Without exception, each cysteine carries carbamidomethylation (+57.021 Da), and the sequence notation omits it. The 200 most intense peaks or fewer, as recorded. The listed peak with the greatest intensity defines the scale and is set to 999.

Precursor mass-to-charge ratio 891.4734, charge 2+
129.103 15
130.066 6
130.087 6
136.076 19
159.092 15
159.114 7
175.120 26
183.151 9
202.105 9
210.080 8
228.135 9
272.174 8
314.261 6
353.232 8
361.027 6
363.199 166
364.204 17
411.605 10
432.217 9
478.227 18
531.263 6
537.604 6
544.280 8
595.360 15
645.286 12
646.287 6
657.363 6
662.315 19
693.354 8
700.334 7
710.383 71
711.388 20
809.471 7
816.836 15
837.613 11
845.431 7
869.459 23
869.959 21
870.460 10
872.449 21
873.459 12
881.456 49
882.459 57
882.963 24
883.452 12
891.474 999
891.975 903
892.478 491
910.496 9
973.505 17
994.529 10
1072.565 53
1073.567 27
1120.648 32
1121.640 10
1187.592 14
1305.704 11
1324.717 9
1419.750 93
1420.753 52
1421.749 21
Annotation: 175.120: y1, 353.232: b3, 363.199: y3, 364.204: y3 M+1, 478.227: y4, 595.360: b5, 645.286: y6-NH3, 646.287: y6-NH3 M+1, 662.315: y6, 693.354: b6-NH3, 710.383: b6, 711.388: b6 M+1, 872.449: y8, 873.459: y8 M+1, 882.459: parent-H2O(2+), 882.963: parent-H2O(2+) M+1, 891.474: parent(2+), 891.975: parent(2+) M+1, 892.478: parent(2+) M+2, 910.496: b8, 973.505: y9, 1072.565: y10, 1073.567: y10 M+1, 1120.648: b10, 1187.592: y11, 1419.750: b13, 1420.753: b13 M+1, 1421.749: b13 M+2
Plausible peptides:
1. (+26)-IGRIEDVTPIPSDSTR (confidence 85%)
Precursor error: +0.2 ppm
Share of listed intensity explained: 90%
Cleavages seen: 9 of 15
Protein: Small ribosomal subunit protein uS11 (Rps14, P62264)
Location: 126-141
Observed mass: 1780.932 Da

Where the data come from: The sample is from Mus musculus. Digestion: trypsin. Fragmentation was carried out by HCD, with Q Exactive HF as the instrument.